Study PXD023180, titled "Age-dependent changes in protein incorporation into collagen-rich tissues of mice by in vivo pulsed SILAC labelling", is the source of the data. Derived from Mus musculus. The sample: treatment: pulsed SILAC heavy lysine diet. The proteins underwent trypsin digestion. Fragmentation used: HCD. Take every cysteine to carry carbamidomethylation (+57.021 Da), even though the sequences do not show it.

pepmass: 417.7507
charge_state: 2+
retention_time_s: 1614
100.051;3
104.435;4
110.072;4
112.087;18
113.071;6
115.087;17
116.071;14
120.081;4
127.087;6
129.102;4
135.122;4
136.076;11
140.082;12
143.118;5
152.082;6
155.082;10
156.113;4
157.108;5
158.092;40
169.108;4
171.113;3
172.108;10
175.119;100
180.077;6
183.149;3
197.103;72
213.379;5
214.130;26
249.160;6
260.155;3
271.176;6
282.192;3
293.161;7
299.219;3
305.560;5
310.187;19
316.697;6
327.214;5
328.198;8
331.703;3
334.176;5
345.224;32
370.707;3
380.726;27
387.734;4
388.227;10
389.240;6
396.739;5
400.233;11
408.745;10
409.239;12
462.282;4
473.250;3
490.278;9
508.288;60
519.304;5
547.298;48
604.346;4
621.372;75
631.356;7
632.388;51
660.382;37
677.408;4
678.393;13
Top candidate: GRLYGLR
Certainty: firm, 99%
Lower-ranked matches: none close
Mods: none | Calculated monoisotopic mass: 833.4872 Da | Bond coverage: 6 of 6 | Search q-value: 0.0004 | Source protein: Cartilage intermediate layer protein 2 (Cilp2, D3Z7H8) | Location: 973-979 | Precursor neutral mass: 833.487 Da | Residues the ladder does not order: none
Fragment ions:
y1: 175.12
y5: 621.37
b2-NH3: 197.10
y4: 508.29
a6: 632.39
b5: 547.30
y1-NH3: 158.09
b6: 660.38
y3: 345.22
y6-NH3 2+: 380.73
b2: 214.13
b3-NH3: 310.19
R-NH3 immonium: 112.09
prec-NH3 2+: 409.24
Y immonium: 136.08
prec-H2O 2+: 408.75
b4: 490.28
y3-NH3: 328.20
y2-NH3: 271.18
y6 2+: 389.24
int(GL-CO): 143.12
a5: 519.30
y1-H2O: 157.11
int(LYG): 334.18
b3: 327.21
a4: 462.28
y5-NH3: 604.35
b4-NH3: 473.25
int(GL): 171.11
a3: 299.22